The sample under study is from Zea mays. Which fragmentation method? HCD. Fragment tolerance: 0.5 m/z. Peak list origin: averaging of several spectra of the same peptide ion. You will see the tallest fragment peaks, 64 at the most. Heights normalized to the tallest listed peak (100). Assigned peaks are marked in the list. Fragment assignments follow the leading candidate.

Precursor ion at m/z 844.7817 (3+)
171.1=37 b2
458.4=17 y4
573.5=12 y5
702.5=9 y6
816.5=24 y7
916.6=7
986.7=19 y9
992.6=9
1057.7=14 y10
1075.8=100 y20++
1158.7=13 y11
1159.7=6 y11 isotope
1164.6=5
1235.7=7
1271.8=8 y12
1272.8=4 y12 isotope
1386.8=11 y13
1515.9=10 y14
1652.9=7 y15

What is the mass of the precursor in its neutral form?
By the relation M = (m/z − 1.00728) × 3, M is 2531.323 Da.

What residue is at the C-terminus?
R = arginine.

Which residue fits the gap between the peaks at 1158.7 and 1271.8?
The two peaks differ by 113.1; this matches leucine or isoleucine (L/I), residue mass 113.1.

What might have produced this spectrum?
{"AVVIPVATEHEDLTAAVNEDALVR": 0.99}

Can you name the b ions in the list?
b2.

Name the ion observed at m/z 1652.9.
The identity of the m/z 1652.9 peak is y15: the last 15 residues (HEDLTAAVNEDALVR), charge 1+.

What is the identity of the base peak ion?
Peak at m/z 1075.8, assigned y20++: the last 20 residues (PVATEHEDLTAAVNEDALVR), charge 2+.